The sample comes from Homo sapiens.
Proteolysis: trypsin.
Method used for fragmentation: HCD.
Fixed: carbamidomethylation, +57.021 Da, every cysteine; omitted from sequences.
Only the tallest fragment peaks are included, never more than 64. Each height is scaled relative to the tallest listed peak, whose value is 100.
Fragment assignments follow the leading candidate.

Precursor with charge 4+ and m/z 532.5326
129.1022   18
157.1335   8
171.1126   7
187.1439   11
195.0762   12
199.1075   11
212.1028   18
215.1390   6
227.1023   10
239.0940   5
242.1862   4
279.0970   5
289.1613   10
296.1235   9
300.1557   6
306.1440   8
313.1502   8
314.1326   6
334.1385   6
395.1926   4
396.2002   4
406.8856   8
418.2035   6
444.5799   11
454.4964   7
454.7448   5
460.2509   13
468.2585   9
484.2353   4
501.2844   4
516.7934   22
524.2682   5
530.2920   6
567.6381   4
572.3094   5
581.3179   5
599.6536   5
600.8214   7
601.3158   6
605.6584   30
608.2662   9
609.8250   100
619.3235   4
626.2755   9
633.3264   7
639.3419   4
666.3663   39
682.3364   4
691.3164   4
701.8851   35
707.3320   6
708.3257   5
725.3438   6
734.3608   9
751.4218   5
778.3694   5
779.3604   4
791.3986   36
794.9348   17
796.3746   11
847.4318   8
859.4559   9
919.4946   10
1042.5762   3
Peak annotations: 289.1613 y2 | 418.2035 y3 | 633.3264 y5 | 791.3986 y7 | 396.2002 y7^2 | 919.4946 y8 | 460.2509 y8^2 | 516.7934 y9^2 | 581.3179 y10^2 | 609.8250 y11^2 | 406.8856 y11^3 | 666.3663 y12^2 | 444.5799 y12^3 | 701.8851 y13^2 | 468.2585 y13^3 | 751.4218 y14^2 | 501.2844 y14^3 | 794.9348 y15^2 | 530.2920 y15^3 | 859.4559 y16^2 | 605.6584 y17^3 | 454.4964 y17^4 | 639.3419 y18^3 | 212.1028 b2 | 313.1502 b3 | 626.2755 b6 | 725.3438 b7 | 796.3746 b8 | 572.3094 y10-18^2 | 600.8214 y11-18^2 | 601.3158 y11-17^2 | 195.0762 b2-17 | 296.1235 b3-17 | 608.2662 b6-18 | 707.3320 b7-18 | 708.3257 b7-17 | 778.3694 b8-18 | 779.3604 b8-17 | 171.1126 internal VA | 199.1075 internal PT | 227.1023 internal PE | 242.1862 internal LK | 300.1557 internal IGE | 314.1326 internal PES | 454.7448 y17^4 iso1
Best hit: NPTPESVAIGELKGTSKENR (99%)
Modified residues: none
Molecular formula: C89H151N27O33
Calculated monoisotopic mass: 2126.0968 Da
Precursor mass error: +2.1 ppm
Bonds covered: 15 of 19
From protein: Rho GTPase-activating protein 19 (ARHGAP19, Q14CB8)
Residues: 444-463
Organism: Homo sapiens
Precursor neutral mass: 2126.101 Da
Order not fixed by the main ion series: N1-P2, G14-T15, S16-K17, N19-R20